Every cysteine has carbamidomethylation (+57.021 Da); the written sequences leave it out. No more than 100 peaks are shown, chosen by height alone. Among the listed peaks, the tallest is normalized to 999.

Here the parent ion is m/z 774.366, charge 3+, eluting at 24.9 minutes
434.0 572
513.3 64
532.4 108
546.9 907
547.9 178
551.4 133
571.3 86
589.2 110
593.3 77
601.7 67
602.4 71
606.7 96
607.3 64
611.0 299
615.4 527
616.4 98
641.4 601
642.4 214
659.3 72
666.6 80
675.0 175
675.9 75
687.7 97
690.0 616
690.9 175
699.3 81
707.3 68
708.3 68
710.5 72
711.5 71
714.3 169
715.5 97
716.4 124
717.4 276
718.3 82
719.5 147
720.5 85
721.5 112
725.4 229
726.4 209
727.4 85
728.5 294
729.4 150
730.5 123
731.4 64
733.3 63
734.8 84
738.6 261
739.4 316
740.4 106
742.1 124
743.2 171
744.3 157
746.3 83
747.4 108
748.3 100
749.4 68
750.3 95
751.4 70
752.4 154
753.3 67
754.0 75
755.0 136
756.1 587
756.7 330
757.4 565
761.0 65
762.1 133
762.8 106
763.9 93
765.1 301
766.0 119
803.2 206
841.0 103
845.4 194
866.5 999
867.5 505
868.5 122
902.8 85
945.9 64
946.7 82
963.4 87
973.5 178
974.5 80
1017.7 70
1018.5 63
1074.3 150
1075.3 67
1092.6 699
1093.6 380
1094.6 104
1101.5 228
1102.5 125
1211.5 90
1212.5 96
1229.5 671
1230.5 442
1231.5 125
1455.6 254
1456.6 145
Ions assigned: y7^2 at 434.0 | y9^2 at 546.9 | b12^2 at 551.4 | b8-18 at 571.3 | b8 at 589.2 | y10^2 at 611.0 | b13^2 at 615.4 | y5 at 641.4 | y5 iso1 at 642.4 | y11^2 at 675.0 | b9 at 717.4 | b9 iso1 at 718.3 | b15-18^2 at 719.5 | b15^2 at 728.5 | y12^2 at 739.4 | y13^2 at 803.2 | b17^2 at 841.0 | b10 at 845.4 | y7 at 866.5 | y7 iso1 at 867.5 | y15^2 at 902.8 | y16^2 at 945.9 | b11 at 973.5 | b11 iso1 at 974.5 | y18^2 at 1018.5 | b21^2 at 1074.3 | y9 at 1092.6 | y9 iso1 at 1093.6 | b12 at 1101.5 | b12 iso1 at 1102.5 | b13-18 at 1211.5 | b13 at 1229.5 | b13 iso1 at 1230.5 | b15 at 1455.6 | b15 iso1 at 1456.6
Likeliest peptide: DGGGGSSAQQQQQPEPQPQQLR (confident, 99%)
Mods: none | Theoretical neutral mass: 2320.0792 Da | Bonds covered: 12 of 21 | Protein match: Uncharacterized protein (CHLRE_16g693200v5, A0A2K3CSI5) | Protein positions: 258-279 | Measured neutral mass: 2320.076 Da

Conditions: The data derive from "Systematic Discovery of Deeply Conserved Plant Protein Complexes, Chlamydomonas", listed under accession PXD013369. Species: Chlamydomonas reinhardtii. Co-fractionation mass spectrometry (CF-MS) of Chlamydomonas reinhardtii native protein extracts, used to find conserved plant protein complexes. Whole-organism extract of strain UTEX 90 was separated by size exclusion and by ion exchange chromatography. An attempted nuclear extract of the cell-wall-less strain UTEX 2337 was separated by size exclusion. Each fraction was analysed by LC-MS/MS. The sample: run type: fraction series; material: whole cells; fraction: 50. Digest: trypsin. Fragment ions were generated by CID. Expect fragment mass errors of up to 0.5 m/z.